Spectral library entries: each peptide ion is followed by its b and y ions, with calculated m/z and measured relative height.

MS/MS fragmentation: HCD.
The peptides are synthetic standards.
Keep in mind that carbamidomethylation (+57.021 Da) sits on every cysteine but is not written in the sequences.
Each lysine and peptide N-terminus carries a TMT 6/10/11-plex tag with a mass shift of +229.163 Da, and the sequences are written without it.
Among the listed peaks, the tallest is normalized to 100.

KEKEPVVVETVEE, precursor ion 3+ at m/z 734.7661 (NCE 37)
148.060 24 y1
277.103 10 y2
294.218 2 b1^2
358.739 2 b2^2
376.171 2 y3
537.368 8 b3^2
587.428 6 b1
601.889 46 b4^2
650.416 17 b5^2
699.950 100 b6^2
716.471 4 b2
749.484 99 b7^2
799.018 41 b8^2
863.540 46 b9^2
914.063 13 b10^2
1202.771 2 b4

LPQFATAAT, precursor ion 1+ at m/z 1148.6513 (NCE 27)
343.254 60 b1
440.307 3 b2
568.366 24 b3
581.293 4 y6
715.434 41 b4
786.471 61 b5
806.404 98 y8
887.519 56 b6
958.556 83 b7
1029.593 100 b8

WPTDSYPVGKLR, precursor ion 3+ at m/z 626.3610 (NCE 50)
175.119 67 y1
288.203 10 y2
351.745 2 y4^2
401.279 1 y5^2
416.250 100 b1
449.805 10 y6^2
513.302 4 b2
531.337 6 y7^2
574.853 3 y8^2
614.350 7 b3
645.461 6 y3
702.482 12 y4
729.377 57 b4
801.551 8 y5
816.409 12 b5
898.604 37 y6
979.472 3 b6
1061.667 5 y7
1148.699 12 y8
1263.726 3 y9
1364.774 3 y10
1461.826 2 y11

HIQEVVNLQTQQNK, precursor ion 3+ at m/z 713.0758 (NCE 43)
304.690 42 b3^2
367.229 59 b1
369.211 100 b4^2
376.276 34 y1
418.745 28 b5^2
468.279 5 b6^2
480.313 39 b2
490.319 37 y2
581.843 3 b8^2
608.372 28 b3
618.377 25 y3
737.414 65 b4
746.436 8 y4
836.483 36 b5
847.484 15 y5
935.551 12 b6
975.542 4 y6
1049.594 13 b7

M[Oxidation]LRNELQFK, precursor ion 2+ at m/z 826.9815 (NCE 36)
376.276 100 y1
377.206 8 b1
523.344 71 y2
565.813 6 b7^2
638.882 59 y8^2
646.391 4 b3
651.403 37 y3
760.434 98 b4
764.487 72 y4
889.476 12 b5
893.529 25 y5
1002.560 5 b6
1007.572 43 y6
1130.619 10 b7
1163.673 6 y7
1276.757 15 y8

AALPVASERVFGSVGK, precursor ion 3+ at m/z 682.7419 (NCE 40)
301.207 53 b1
372.244 100 b2
376.276 19 y1
433.297 42 y2
485.328 95 b3
532.366 13 y3
539.832 17 y8^2
562.835 16 b9^2
582.381 7 b4
604.353 4 y9^2
619.398 13 y4
647.869 3 y10^2
676.419 42 y5
681.450 36 b5
732.922 6 y12^2
752.487 15 b6
757.930 6 b13^2
781.449 62 y13^2
823.488 33 y6
837.991 15 y14^2
839.519 6 b7
873.509 25 y15^2
922.556 24 y7
968.561 7 b8
1207.700 5 y9
1561.890 13 y13

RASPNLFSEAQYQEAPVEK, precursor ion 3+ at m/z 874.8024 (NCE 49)
193.639 6 b1^2
272.674 4 b3^2
321.200 5 b4^2
376.276 100 y1
378.222 94 b5^2
386.271 37 b1
434.764 42 b6^2
457.308 8 b2
505.318 64 y2
508.298 17 b7^2
544.340 12 b3
551.814 13 b8^2
604.387 27 y3
616.335 13 b9^2
641.393 4 b4
651.854 4 b10^2
701.440 42 y4
755.436 74 b5
772.477 10 y5
868.520 16 b6
1015.589 6 b7
1102.621 5 b8
1231.663 12 b9
1320.700 5 y9

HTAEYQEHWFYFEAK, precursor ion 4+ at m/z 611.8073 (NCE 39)
184.118 2 b1^2
224.160 3 y2^2
234.642 5 b2^2
334.682 8 b4^2
367.229 14 b1
376.276 70 y1
409.198 3 b8^3
416.214 3 b5^2
447.313 100 y2
468.277 8 b2
471.225 6 b9^3
480.243 9 b6^2
539.314 8 b3
544.764 18 b7^2
576.355 50 y3
613.294 79 b8^2
668.357 15 b4
693.333 6 y14^3
706.333 30 b9^2
723.424 15 y4
779.867 31 b10^2
831.420 7 b5
861.399 7 b11^2
886.487 3 y5
959.478 11 b6
1088.521 27 b7
1225.580 3 b8

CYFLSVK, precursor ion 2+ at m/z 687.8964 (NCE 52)
376.276 23 y1
390.201 100 b1
475.344 5 y2
553.264 25 b2
562.376 5 y3
675.460 1 y4
700.333 12 b3
813.417 2 b4

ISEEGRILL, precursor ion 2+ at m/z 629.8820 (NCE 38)
245.186 19 y2
343.254 44 b1
430.286 12 b2
451.251 100 b6^2
507.793 19 b7^2
559.329 38 b3
564.335 31 b8^2
571.393 50 y5
688.371 44 b4
700.435 25 y6
745.393 12 b5
829.478 6 y7
916.510 62 y8

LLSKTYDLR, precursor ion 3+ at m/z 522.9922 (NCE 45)
175.119 43 y1
288.203 100 y2
343.254 17 b1
450.818 9 b4^2
456.338 9 b2
501.342 5 b5^2
543.370 5 b3
566.293 1 y4
582.873 2 b6^2
640.387 11 b7^2
667.341 1 y5